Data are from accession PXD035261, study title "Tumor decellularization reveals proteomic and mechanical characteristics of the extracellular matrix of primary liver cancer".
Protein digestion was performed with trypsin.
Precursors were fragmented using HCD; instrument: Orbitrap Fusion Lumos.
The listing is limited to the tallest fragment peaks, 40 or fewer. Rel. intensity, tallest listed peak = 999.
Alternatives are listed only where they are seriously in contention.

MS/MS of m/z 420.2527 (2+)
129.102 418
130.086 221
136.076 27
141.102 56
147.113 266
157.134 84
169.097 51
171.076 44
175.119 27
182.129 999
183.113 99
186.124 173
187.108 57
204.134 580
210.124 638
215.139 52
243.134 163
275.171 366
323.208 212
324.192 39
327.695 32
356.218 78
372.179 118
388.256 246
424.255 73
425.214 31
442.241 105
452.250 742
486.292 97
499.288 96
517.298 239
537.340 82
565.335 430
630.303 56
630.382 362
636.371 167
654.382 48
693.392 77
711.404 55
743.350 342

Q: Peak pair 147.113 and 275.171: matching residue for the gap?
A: The spacing of 128.058 matches glutamine (Q), whose residue mass is 128.059.

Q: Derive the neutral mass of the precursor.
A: Result 838.491 Da; calc: (m/z − 1.00728) × 2.

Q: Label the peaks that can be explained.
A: 147.113 [y(1)]; 275.171 [y(2)]; 388.256 [y(3)]; 324.192 [b(3)]; 452.250 [b(4)]; 565.335 [b(5)]; 693.392 [b(6)]; 129.102 [y(1)-H2O]; 130.086 [y(1)-NH3]; 499.288 [y(4)-NH3]; 183.113 [a(2)]; 424.255 [a(4)]; 537.340 [a(5)]

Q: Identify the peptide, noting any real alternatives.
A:
* (pyro)-QVLQIQK, 0.90

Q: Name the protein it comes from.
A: GTP-binding protein 8 (GTPBP8, Q8N3Z3), residues 239 to 245.